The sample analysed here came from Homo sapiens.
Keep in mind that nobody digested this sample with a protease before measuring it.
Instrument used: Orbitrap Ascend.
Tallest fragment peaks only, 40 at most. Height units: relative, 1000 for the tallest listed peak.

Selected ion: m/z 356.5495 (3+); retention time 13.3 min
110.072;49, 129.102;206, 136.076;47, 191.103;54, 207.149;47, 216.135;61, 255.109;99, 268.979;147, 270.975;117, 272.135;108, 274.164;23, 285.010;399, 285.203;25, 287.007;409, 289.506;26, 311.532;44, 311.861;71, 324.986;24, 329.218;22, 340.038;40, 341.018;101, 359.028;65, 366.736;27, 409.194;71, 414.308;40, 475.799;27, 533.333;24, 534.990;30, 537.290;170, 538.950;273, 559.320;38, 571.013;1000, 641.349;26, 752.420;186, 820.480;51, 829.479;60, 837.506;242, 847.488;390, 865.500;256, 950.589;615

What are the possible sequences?
DRHKSKLIA
Certainty: 0.99

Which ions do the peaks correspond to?
110.072 (H immonium); 255.109 (b2-17); 272.135 (b2); 329.218 (internal-SKL); 409.194 (b3); 537.290 (b4); 752.420 (b6); 837.506 (a7); 847.488 (b7-18); 865.500 (b7)

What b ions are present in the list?
b2, b3, b4, b6 and b7.

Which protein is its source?
Ubiquitin-like modifier-activating enzyme 1 (UBA1, P22314), residues 879 to 887.

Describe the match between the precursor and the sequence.
m/z (calc) = 356.5489; error = +1.8 ppm.

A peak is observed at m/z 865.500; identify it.
It is b7 at m/z 865.500: the first 7 residues (DRHKSKL), charge 1+.